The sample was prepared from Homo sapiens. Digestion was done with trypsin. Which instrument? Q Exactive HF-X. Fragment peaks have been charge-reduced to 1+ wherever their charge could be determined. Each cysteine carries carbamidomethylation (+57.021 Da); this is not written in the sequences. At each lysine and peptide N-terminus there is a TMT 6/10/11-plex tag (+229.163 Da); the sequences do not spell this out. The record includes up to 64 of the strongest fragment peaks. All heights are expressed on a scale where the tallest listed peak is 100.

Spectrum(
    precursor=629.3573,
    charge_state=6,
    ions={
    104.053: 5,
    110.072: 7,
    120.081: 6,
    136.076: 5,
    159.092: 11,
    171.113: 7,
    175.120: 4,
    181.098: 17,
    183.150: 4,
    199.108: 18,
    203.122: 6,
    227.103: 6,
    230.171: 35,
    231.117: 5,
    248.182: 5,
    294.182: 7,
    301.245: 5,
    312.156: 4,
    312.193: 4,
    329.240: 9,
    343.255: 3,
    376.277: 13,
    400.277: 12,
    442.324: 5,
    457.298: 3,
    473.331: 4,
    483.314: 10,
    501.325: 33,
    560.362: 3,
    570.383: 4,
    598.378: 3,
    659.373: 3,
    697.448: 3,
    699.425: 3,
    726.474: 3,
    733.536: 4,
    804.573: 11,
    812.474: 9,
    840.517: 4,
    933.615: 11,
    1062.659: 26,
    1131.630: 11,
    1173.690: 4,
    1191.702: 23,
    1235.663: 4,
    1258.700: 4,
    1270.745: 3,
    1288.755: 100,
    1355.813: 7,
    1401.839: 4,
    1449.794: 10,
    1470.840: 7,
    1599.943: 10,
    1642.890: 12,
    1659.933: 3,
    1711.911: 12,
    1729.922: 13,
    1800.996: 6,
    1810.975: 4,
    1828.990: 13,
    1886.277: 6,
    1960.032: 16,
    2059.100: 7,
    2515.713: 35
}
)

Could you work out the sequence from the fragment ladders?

For precursor m/z 629.3573 and charge 6+: neutral mass 3770.100 Da.

y ions read from the C-terminal end; the starting point is water plus a proton (19.018):
y1 376.277: +357.259 = K(+229.16)
y2 733.536: +357.259 = K(+229.16)
y3 804.573: +71.037 = A
y4 933.615: +129.042 = E
y5 1062.659: +129.044 = E
y6 1191.702: +129.043 = E
y7 1288.755: +97.053 = P
y8 1401.839: +113.084 = L/I
y10 1599.943: +198.104 = a gap that fits P + T (order open)
From the end of the y ladder to the whole peptide (MH+): 2171.16 = residues left unassigned

With a proton (1.007) as the starting point, the b ladder from the N-terminus reads:
b1 329.240: +328.233 = V with the terminal +229.16
b2 400.277: +71.037 = A
b3 501.325: +101.048 = T
b4 598.378: +97.053 = P
b5 697.448: +99.070 = V
b6 812.474: +115.026 = D
b8 1355.813: +543.339 = a gap that fits K(+229.16) + W (order open)
b9 1470.840: +115.027 = D
b11 1642.890: +172.050 = a gap that fits D + G (order open)
b12 1729.922: +87.032 = S
b13 1828.990: +99.068 = V
b14 1960.032: +131.042 = M
b15 2059.100: +99.068 = V

From b 2059.100, y 1599.943 and the neutral mass: 113.07 = L/I

Partial sequence: VATPVD<gap 543.339>D<gap 172.050>SVMVL<gap 198.104>LPEEEAKK. L stands for leucine or isoleucine, which have the same mass.

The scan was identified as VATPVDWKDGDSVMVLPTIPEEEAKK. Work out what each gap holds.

WK[TMT6plex] weighs 543.337, for the gap of 543.339.
GD weighs 172.048, for the gap of 172.050.
PT weighs 198.100, for the gap of 198.104.
Its calculated mass is 3770.099 Da, and the precursor gives 3770.100.

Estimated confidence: very high
What each peak is: 1288.755 [y7+]; 230.171 [intact tag]; 501.325 [b3+]; 1062.659 [y5+]; 1191.702 [y6+]; 199.108 [TP internal]; 181.098 [TP-H2O internal]; 1960.032 [b14+]; 376.277 [y1+]; 1828.990 [b13+]; 1729.922 [b12+]; 400.277 [b2+]; 1642.890 [b11+]; 1711.911 [b12-H2O+]; 159.092 [immonium W]; 933.615 [y4+]; 804.573 [y3+]; 1599.943 [y10+]; 483.314 [b3-H2O+]; 329.240 [b1+]; 812.474 [b6+]; 1470.840 [b9+]; 2059.100 [b15+]; 294.182 [LPT-H2O internal]; 1355.813 [b8+]; 171.113 [TP-CO internal]; 227.103 [PE internal]; 203.122 [VM-CO internal]; 1800.996 [a13+]; 231.117 [VM internal]; 104.053 [immonium M]; 301.245 [a1+]; 570.383 [a4+]; 1810.975 [b13-H2O+]; 1173.690 [y6-H2O+]; 312.193 [LPT internal]; 312.156 [PVD internal]; 1401.839 [y8+]; 473.331 [a3+]; 733.536 [y2+]; 598.378 [b4+]; 697.448 [b5+]; 1270.745 [y7-H2O+]; 659.373 [DWK internal]